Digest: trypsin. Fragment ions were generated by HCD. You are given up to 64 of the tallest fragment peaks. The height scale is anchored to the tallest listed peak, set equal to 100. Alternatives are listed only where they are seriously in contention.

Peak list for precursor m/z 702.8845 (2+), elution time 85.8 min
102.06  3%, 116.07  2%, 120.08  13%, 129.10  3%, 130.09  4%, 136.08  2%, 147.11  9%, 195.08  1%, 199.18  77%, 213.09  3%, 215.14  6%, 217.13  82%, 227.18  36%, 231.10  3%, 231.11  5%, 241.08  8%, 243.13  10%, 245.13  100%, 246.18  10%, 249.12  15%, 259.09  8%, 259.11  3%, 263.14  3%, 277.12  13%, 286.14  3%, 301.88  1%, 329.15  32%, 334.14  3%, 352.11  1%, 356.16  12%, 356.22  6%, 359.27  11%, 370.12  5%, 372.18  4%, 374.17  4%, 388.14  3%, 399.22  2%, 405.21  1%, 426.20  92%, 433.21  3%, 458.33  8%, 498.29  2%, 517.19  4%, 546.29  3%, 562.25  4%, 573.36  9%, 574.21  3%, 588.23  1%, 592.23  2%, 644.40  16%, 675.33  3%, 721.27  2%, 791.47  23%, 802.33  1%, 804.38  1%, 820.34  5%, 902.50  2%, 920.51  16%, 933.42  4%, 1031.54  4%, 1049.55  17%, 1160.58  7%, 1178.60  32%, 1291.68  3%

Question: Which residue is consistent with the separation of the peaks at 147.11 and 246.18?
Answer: Spacing 99.07 -> valine (V), residue mass 99.07.

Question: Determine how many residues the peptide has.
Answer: Number of residues: 12.

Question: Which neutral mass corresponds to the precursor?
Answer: Mass (neutral) 1403.754 Da, computed as (m/z − 1.00728) × 2.

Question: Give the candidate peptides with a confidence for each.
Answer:
1) LLEQ[Deamidated]EFADVIVK	99%

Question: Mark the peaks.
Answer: 102.06 (imm E), 120.08 (imm F), 129.10 (y1-H2O), 130.09 (y1-NH3), 147.11 (y1), 199.18 (a2), 227.18 (b2), 246.18 (y2), 286.14 (int ADV), 334.14 (int FAD), 356.22 (b3), 359.27 (y3), 370.12 (int EQ[Deamidated]E-H2O), 372.18 (int LEQ[Deamidated]), 388.14 (int EQ[Deamidated]E), 399.22 (int ADVI), 433.21 (int FADV), 458.33 (y4), 573.36 (y5), 644.40 (y6), 791.47 (y7), 902.50 (y8-H2O), 920.51 (y8), 1031.54 (y9-H2O), 1049.55 (y9), 1160.58 (y10-H2O), 1178.60 (y10), 1291.68 (y11)

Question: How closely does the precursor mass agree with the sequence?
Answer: The theoretical m/z is 702.8847, which gives an error of -0.2 ppm.

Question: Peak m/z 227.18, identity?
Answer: What appears at m/z 227.18 is b2, namely the first 2 residues (LL), charge 1+.

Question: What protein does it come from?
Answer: Cornulin (CRNN, Q9UBG3), residues 36 to 47.